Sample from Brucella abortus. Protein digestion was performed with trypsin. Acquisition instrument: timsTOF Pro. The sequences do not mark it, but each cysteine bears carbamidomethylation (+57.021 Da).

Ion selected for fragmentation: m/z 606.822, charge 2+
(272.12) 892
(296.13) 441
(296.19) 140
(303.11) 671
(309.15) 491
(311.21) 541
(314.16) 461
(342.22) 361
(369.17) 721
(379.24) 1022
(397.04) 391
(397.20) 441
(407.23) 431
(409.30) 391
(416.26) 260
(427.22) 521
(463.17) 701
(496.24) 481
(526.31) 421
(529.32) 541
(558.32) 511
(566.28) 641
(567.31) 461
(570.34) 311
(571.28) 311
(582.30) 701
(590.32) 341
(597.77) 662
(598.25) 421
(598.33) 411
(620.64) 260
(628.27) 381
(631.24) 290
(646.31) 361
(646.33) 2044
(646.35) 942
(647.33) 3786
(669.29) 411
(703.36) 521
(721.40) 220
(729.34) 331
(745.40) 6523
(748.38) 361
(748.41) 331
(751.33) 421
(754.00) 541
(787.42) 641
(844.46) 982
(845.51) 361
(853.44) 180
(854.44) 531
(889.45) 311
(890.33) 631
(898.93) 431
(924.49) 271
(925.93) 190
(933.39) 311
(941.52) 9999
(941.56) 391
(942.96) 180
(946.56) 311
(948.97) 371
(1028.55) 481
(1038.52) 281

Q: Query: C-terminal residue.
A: Arginine, R.

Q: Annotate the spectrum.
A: 272.12 b3 | 369.17 b4 | 567.31 b6 | 646.33 y5 | 745.40 y6 | 844.46 y7 | 924.49 y8-NH3 | 941.52 y8 | 1038.52 b10

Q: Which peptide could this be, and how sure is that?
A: AAEPVVGDWIR (high, 99%)